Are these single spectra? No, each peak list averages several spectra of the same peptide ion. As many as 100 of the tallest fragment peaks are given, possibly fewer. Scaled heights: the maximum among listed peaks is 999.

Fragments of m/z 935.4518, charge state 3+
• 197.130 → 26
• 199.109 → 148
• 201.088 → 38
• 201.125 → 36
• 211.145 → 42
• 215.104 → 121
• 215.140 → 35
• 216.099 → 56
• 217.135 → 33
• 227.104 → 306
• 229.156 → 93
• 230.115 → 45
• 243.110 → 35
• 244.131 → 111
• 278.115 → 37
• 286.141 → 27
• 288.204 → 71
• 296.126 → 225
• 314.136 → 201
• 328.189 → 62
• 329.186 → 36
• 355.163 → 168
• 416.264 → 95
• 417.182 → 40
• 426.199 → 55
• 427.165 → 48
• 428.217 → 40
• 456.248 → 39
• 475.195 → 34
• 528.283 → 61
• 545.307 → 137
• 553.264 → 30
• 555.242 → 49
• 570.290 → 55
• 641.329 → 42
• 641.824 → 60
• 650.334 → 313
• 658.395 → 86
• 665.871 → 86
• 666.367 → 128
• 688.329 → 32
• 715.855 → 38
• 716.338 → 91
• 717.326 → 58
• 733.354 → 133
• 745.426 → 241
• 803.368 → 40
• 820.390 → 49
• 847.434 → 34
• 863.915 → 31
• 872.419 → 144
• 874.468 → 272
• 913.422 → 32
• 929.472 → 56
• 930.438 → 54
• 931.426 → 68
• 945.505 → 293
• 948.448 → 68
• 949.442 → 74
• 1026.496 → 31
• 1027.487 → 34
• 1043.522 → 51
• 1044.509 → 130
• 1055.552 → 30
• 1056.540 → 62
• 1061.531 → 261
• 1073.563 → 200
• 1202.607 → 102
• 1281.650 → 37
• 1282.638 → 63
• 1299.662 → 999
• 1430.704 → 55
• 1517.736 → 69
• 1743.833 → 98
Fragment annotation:
y2 +LR: 288.204
y3 +Q: 416.264
y4 +E: 545.307
y5 +L: 658.395
y6 +S: 745.426
y7 +E: 874.468
y8 +A: 945.505
y9 +Q: 1073.563
y10 +E: 1202.607
y11 +P: 1299.662
y11²⁺: 650.334
y12 +M: 1430.704
y12²⁺: 715.855
y13 +S: 1517.736
y15 +PE: 1743.833
y15²⁺: 872.419
b2 +DV: 215.104
b3 +L: 328.189
b4 +Q: 456.248
b5 +N: 570.290
b6 +Y: 733.354
b7 +S: 820.390
b8 +Q: 948.448
b9 +L: 1061.531
y4-NH3: 528.283
y9-H2O: 1055.552
y9-NH3: 1056.540
y11-H2O: 1281.650
y11-NH3: 1282.638
y11-H2O²⁺: 641.329
y11-NH3²⁺: 641.824
b5-NH3: 553.264
b7-NH3: 803.368
b8-H2O: 930.438
b8-NH3: 931.426
b9-H2O: 1043.522
b9-NH3: 1044.509
PE-CO internal: 199.109
AE internal: 201.088
SL internal: 201.125
LP internal: 211.145
SQ internal: 216.099
PE internal: 227.104
QN internal: 243.110
NY internal: 278.115
PES-H2O internal: 296.126
PES internal: 314.136
SQL internal: 329.186
PEQ internal: 355.163
PEQA internal: 426.199
PEQAE internal: 555.242
b8 iso1: 949.442
Putative peptide: DVLQNYSQLPESMPEQAESLEQLR
ID confidence: near certain, 99%
Also possible: n/a
Modifications: none
Calculated monoisotopic mass: 2803.3334 Da
Order not shown by the fragments: D1-V2, P10-E11, L23-R24

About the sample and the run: The sample originates from Escherichia coli. These are HCD spectra.